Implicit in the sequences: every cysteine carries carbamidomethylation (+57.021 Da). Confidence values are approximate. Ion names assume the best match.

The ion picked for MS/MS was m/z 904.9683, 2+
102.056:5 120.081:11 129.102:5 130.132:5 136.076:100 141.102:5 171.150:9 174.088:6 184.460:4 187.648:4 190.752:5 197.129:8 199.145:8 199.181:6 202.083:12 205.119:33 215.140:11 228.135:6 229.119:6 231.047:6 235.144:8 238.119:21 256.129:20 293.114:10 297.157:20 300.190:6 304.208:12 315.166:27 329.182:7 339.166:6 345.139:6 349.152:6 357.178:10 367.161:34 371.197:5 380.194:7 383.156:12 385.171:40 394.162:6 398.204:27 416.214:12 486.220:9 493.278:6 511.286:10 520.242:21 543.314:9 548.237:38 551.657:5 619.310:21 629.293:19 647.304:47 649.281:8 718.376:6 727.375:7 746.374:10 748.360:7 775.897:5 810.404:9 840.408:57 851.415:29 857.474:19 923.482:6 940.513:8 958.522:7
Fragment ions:
ion	m/z
E immonium	102.06
Y immonium	136.08
a2	174.09
b2	202.08
y2	205.12
int TPG-H2O	238.12
int TPG	256.13
b3-H2O	297.16
b3	315.17
int LTN	329.18
int TPGT	357.18
int PGTE	385.17
int TEY	394.16
b4-H2O	398.20
b4	416.21
b5-H2O	511.29
int PGTEY	548.24
int PGTEYV	647.30
y8	851.42
b8	857.47
b9-H2O	940.51
b9	958.52
Best match: NSITLTNLTPGTEYVVS - 90%
PTMs: none
Formula: C79H129N19O29
Theoretical neutral mass: 1807.9204 Da
Error: +0.9 ppm
Explained intensity: 55%
Cleavages seen: 6 of 16
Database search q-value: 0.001
Protein: Fibronectin (FN1, P02751)
Protein positions: 1502-1518
Protein's organism: Homo sapiens
Neutral mass: 1807.922 Da
Order taken from the database: N1-S2, L5-L8, P10-V15, V16-S17

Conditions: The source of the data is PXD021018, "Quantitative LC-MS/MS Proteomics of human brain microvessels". The sample derives from Homo sapiens. Recorded for this sample: material: brain microvessels; extract: tryptic peptides (FASP). Proteolysis: trypsin. MS/MS on Q Exactive HF, fragmentation by HCD.